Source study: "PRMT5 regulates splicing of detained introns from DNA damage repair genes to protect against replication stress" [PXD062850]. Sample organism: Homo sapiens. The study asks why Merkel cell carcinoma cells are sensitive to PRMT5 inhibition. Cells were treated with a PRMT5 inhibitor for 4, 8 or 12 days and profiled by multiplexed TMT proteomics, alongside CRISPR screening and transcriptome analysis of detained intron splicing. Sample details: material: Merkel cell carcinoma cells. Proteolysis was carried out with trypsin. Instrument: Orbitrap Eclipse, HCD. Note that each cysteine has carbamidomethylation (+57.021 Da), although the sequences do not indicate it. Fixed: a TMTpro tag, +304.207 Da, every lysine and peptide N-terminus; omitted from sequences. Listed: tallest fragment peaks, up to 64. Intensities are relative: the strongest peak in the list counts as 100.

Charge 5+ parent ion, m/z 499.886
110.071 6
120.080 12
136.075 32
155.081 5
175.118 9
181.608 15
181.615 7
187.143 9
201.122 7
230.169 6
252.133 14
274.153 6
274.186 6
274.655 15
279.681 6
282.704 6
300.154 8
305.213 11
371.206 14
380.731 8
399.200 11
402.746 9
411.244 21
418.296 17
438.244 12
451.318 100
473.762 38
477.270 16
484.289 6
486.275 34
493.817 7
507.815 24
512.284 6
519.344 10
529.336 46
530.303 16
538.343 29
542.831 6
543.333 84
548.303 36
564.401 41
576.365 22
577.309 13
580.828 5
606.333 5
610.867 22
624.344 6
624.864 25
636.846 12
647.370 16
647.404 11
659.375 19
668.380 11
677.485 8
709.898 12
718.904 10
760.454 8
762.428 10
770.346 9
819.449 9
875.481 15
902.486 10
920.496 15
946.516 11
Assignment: ETLRPLAYSTLADLVHHVR
Match confidence: 99%
Runners-up: nothing close
Mods: only the fixed ones; Formula: C106[13C]7H184N30[15N]2O31; Backbone bonds with an ion: 14 of 18; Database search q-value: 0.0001; From protein: Transformation/transcription domain-associated protein (TRRAP, Q9Y4A5); Position in protein: 369-387; Organism: Homo sapiens; Precursor neutral mass: 2494.394 Da
Assigned peaks: 110.071 imm(H); 136.075 imm(Y); 175.118 y1; 274.186 y2; 274.655 y4++; 300.154 LAD internal; 305.213 tag ion; 380.731 y6++; 402.746 b4++; 411.244 y3; 438.244 y7++; 473.762 y8++; 507.815 b6++; 530.303 y9++; 543.333 b7++; 548.303 y4; 580.828 y10++; 624.344 y11++; 624.864 b8++; 647.370 y5; 659.375 b9-H2O++; 668.380 b9++; 709.898 b10-H2O++; 718.904 b10++; 760.454 y6; 875.481 y7; 946.516 y8